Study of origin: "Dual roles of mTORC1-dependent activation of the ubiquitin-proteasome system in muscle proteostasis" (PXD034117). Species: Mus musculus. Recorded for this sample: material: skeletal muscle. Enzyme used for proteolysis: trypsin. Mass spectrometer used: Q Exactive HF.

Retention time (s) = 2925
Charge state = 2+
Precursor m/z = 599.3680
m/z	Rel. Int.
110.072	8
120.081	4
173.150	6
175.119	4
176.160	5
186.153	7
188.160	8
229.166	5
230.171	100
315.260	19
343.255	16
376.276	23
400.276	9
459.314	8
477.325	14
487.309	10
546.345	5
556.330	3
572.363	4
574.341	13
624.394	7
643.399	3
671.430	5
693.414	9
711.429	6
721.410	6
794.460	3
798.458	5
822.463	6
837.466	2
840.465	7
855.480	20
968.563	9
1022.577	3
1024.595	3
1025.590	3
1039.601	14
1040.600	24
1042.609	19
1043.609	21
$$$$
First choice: (+229.16)-LGSSFTK(+229.16), very strong, 99%
PTMs: a TMT 6/10/11-plex tag on the N-terminus and a TMT 6/10/11-plex tag on K7
Precursor mass error: +3.7 ppm
Explained intensity: 65%
Bonds covered: 6 of 6
Protein: UTP--glucose-1-phosphate uridylyltransferase (Ugp2, Q91ZJ5)
Position in protein: 432-438
Species: Mus musculus
Measured neutral mass: 1196.721 Da
Labelled peaks: 120.081 is F immonium; 230.171 is intact tag; 315.260 is a1; 343.255 is b1; 376.276 is y1; 400.276 is b2; 459.314 is a3; 477.325 is y2; 487.309 is b3; 546.345 is a4; 556.330 is b4-H2O; 574.341 is b4; 624.394 is y3; 693.414 is y4-H2O; 711.429 is y4; 721.410 is b5; 794.460 is a6; 798.458 is y5; 822.463 is b6; 837.466 is y6-H2O; 855.480 is y6